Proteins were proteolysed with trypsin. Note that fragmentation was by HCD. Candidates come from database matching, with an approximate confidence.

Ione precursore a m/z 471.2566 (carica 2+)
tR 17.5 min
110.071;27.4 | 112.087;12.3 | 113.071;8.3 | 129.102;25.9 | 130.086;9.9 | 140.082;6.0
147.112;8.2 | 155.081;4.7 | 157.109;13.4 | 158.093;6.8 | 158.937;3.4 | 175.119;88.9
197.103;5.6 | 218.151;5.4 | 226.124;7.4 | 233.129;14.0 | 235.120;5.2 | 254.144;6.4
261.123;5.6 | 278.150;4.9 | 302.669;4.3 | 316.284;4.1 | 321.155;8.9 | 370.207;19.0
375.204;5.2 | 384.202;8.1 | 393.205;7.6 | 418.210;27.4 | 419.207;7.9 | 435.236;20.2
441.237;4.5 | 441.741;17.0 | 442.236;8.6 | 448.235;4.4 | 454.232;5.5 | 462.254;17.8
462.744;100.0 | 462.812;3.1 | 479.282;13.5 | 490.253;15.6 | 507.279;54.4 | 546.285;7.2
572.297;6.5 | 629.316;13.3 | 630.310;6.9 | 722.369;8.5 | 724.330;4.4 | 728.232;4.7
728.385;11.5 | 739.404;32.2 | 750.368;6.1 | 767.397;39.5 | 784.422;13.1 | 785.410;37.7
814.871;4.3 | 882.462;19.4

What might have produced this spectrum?
RGVGHPYR (prob. 0.99)

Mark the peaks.
110.071 (imm(H)) | 112.087 (imm(R-NH3)) | 157.109 (y1-H2O) | 158.093 (y1-NH3) | 175.119 (y1) | 197.103 (b2-NH3) | 233.129 (int(PY-CO)) | 235.120 (int(HP)) | 254.144 (b5^2+) | 261.123 (int(PY)) | 302.669 (b6^2+) | 321.155 (y2-NH3) | 384.202 (b7^2+) | 393.205 (y7^2+) | 418.210 (y3-NH3) | 435.236 (y3) | 462.254 (prec-H2O^2+) | 462.744 (prec-NH3^2+) | 479.282 (a5) | 490.253 (b5-NH3) | 507.279 (b5) | 572.297 (y4) | 629.316 (y5) | 728.385 (y6) | 739.404 (a7) | 750.368 (b7-NH3) | 767.397 (b7) | 785.410 (y7)